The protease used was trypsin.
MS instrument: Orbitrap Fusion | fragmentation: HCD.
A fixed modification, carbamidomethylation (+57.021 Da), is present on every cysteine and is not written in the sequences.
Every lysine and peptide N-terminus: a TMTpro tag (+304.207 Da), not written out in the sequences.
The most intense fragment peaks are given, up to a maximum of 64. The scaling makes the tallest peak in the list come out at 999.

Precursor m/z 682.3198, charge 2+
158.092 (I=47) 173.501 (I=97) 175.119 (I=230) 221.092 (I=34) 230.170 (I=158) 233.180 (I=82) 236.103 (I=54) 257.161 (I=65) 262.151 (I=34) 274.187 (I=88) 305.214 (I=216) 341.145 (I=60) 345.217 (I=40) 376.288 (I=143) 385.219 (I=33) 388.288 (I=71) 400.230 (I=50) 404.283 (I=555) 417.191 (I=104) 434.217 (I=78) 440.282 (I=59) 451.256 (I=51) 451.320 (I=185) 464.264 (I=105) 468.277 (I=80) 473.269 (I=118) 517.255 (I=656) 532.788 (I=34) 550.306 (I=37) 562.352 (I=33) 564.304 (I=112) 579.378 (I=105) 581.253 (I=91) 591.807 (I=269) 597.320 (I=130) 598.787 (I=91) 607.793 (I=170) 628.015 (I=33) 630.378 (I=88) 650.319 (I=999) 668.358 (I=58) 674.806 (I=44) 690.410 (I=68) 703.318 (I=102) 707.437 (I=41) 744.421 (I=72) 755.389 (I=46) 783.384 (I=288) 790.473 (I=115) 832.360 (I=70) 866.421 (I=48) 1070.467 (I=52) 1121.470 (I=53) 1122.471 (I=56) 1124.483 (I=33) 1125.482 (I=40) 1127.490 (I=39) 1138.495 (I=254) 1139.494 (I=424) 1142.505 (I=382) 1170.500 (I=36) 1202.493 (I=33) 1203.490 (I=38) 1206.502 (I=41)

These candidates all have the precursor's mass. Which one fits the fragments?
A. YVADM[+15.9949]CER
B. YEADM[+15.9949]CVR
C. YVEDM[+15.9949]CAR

B, sequence YEADM[+15.9949]CVR.

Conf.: 99%
Ions assigned: 175.119: y_1; 274.187: y_2; 434.217: y_3; 581.253: y_4; 468.277: b_1; 597.320: b_2; 668.358: b_3; 783.384: b_4; 158.092: y_1-NH3; 257.161: y_2-NH3; 417.191: y_3-NH3; 517.255: y_4-CH4SO; 703.318: y_6-CH4SO; 832.360: y_7-CH4SO; 866.421: b_5-CH4SO; 440.282: a_1; 755.389: a_4; 650.319: precursor-CH4SO^2; 305.214: cleaved tag